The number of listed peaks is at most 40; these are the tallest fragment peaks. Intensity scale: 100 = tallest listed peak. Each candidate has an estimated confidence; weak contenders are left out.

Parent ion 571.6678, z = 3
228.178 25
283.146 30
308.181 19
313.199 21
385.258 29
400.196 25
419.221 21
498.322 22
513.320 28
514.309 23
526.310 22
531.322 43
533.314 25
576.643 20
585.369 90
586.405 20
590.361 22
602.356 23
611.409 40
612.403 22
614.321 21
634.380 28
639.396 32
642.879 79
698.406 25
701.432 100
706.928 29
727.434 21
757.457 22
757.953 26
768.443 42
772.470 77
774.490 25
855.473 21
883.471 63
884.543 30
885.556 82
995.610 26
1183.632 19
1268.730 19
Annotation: y4+ at 531.322 | y6+ +GL at 701.432 | y7+ +A at 772.470 | y8+ +I at 885.556 | y11++ +AGR at 585.369 | y12++ +D at 642.879 | y13++ +K at 706.928 | y14++ +T at 757.457 | y3-NH3+ at 385.258 | y4-H2O+ at 513.320 | y4-NH3+ at 514.309 | y13-NH3++ at 698.406 | b3-H2O+ at 283.146 | internal DAGR at 400.196 | y14++ 13C at 757.953
What it could be:
- QATKDAGRIAGLEVKR, near certain
Mods: none
Share of listed intensity explained: 52%
Bonds covered: 8 of 15
Observed mass: 1711.982 Da
Residues whose order the peaks leave open: Q1-A2, A6-R8, G11-L12, E13-R16

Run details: enzyme=trypsin.